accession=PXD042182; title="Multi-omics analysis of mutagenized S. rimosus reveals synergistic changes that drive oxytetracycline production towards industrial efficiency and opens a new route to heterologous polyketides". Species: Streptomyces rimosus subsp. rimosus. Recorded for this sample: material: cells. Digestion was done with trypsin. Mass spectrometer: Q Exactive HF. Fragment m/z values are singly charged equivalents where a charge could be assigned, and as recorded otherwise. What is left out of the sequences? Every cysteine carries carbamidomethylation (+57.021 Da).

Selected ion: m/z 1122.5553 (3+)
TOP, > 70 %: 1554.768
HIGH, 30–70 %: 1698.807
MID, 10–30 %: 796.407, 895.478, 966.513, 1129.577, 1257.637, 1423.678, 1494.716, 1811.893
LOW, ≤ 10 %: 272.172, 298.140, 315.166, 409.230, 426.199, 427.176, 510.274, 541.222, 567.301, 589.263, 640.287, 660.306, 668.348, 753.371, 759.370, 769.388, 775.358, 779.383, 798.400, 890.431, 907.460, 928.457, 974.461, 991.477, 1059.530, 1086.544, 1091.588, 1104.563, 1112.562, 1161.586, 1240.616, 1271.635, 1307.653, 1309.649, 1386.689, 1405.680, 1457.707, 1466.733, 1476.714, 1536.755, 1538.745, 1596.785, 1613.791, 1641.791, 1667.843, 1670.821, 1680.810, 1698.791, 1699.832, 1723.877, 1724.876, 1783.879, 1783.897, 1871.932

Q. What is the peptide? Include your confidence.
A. MTGHNVLHTLGFDAFGLPAEQYAVQTGTHPR (99%)

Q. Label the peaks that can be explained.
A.
  272.172 y2
  409.230 y3
  510.274 y4
  567.301 y5
  668.348 y6
  796.407 y7
  895.478 y8
  966.513 y9
  1129.577 y10
  1257.637 y11
  1386.689 y12
  1457.707 y13
  1554.768 y14
  1667.843 y15
  1724.876 y16
  1871.932 y17
  427.176 b4
  541.222 b5
  640.287 b6
  753.371 b7
  890.431 b8
  991.477 b9
  1104.563 b10
  1161.586 b11
  1423.678 b13
  1494.716 b14
  1641.791 b15
  1698.807 b16
  1811.893 b17
  779.383 y7-17
  1240.616 y11-17
  1536.755 y14-18
  974.461 b9-17
  1086.544 b10-18
  1405.680 b13-18
  1476.714 b14-18
  1680.810 b16-18
  1613.791 a15
  1670.821 a16
  1783.897 a17
  298.140 internal-PAE
  426.199 internal-PAEQ
  589.263 internal-PAEQY